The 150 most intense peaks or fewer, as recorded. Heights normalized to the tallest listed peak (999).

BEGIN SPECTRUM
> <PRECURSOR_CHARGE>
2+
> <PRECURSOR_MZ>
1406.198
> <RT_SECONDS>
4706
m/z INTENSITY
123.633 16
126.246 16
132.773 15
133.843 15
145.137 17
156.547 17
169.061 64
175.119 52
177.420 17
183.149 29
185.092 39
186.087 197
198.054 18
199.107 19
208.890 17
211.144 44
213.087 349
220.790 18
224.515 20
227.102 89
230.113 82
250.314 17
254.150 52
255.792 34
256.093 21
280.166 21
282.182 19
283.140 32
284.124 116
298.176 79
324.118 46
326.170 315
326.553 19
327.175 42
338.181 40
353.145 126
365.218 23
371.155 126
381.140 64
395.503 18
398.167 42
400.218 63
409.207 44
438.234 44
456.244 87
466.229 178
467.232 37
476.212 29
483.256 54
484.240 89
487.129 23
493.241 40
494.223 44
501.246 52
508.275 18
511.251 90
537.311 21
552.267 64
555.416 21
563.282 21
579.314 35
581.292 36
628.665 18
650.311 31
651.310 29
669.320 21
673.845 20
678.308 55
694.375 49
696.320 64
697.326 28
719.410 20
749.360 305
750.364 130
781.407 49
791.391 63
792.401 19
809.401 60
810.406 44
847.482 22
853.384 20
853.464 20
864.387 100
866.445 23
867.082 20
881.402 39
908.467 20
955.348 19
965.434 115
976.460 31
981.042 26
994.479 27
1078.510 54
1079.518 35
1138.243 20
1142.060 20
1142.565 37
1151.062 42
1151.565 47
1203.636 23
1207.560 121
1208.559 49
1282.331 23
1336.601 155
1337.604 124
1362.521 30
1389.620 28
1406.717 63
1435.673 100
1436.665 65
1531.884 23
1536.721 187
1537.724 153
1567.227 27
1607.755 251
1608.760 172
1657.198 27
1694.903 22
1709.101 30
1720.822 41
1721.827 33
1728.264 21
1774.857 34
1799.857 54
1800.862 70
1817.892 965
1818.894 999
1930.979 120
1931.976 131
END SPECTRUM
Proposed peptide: GQPDLPEGSLPIATVEELTDTFYYR
Chance of being right: 0.99
Mods: none | Matched intensity: 73% | Bonds covered: 18 of 24 | Protein's organism: Homo sapiens
Ion assignments:
b2-NH3: 169.061
y1: 175.119
int(LP-CO): 183.149
int(PD-CO): 185.092
b2: 186.087
int(PE-CO): 199.107
int(LP): 211.144
int(PD): 213.087
int(PE): 227.102
int(SLP-H2O): 280.166
int(PIA): 282.182
b3: 283.140
int(PEG): 284.124
int(SLP): 298.176
int(PDL): 326.170
int(PDL) 13C: 327.175
y2: 338.181
int(PEGS): 371.155
b4-NH3: 381.140
b4: 398.167
a5: 483.256
int(PEGSL): 484.240
b5-H2O: 493.241
b5-NH3: 494.223
y3: 501.246
b5: 511.251
int(PDLPE): 552.267
int(PEGSLP): 581.292
y5: 749.360
y5 13C: 750.364
y6: 864.387
b9: 881.402
y7: 965.434
b10: 994.479
y8: 1078.510
y8 13C: 1079.518
y20-H2O^2: 1142.060
y20-H2O^2 13C: 1142.565
y20^2: 1151.062
y20^2 13C: 1151.565
y9: 1207.560
y9 13C: 1208.559
y10: 1336.601
y10 13C: 1337.604
y11: 1435.673
y11 13C: 1436.665
y12: 1536.721
y12 13C: 1537.724
y13: 1607.755
y13 13C: 1608.760
y15-NH3: 1800.862
y15: 1817.892
y15 13C: 1818.894
y16: 1930.979
y16 13C: 1931.976

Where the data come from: Source organism: Homo sapiens. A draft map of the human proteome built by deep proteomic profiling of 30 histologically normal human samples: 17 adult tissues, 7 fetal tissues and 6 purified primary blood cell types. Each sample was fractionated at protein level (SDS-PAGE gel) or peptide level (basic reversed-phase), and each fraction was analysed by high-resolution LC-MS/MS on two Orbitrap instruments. Experimental condition: clinical group: histologically normal; time: fetal; material: testis; extract: basic reversed-phase peptide fractionation; method: basic reversed-phase fractionation, LTQ Orbitrap Elite; fraction: 11. The enzyme used for digestion was trypsin. The peptide ions were fragmented by HCD.